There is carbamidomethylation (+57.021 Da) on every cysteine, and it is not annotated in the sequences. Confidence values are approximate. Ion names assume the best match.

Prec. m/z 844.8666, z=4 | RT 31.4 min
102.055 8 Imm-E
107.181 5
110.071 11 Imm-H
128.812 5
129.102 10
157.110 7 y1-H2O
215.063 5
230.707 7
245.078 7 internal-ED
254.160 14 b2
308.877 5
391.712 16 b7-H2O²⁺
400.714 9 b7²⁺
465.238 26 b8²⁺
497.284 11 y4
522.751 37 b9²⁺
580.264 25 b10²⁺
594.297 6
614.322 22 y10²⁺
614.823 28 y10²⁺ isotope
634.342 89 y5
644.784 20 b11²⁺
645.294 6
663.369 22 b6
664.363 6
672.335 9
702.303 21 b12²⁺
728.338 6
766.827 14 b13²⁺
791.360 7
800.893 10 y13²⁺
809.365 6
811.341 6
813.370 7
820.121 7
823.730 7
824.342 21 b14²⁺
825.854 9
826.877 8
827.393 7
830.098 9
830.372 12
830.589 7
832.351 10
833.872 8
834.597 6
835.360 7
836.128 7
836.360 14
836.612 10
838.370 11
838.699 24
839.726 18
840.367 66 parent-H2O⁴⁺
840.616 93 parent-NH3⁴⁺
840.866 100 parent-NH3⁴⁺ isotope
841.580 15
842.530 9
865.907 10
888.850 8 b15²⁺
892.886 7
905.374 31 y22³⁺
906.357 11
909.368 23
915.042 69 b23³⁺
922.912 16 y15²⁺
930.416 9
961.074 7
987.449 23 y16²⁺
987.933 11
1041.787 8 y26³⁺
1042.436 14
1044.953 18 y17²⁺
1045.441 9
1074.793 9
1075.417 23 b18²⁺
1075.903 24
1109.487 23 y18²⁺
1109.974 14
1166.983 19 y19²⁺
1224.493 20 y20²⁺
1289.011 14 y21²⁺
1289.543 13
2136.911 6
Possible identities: {"RPSHGKHEDDEDEDEEEDQPRPDHPPQR": "99%"}
Mods: none
Molecular formula: C136H202N46O56
Precursor mass error: +0.0 ppm
Bonds covered: 14 of 27
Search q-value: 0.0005
Neutral mass: 3375.437 Da
Order not fixed by the main ion series: R1-P2, S3-K6, E16-D18, Q19-D23, P25-R28

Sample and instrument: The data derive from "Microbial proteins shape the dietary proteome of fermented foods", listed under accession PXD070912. Sample details: material: tempeh; extract: SDS lysate, S-Trap tryptic peptides. Digestion: trypsin. MS/MS on Orbitrap Exploris 480, fragmentation by HCD.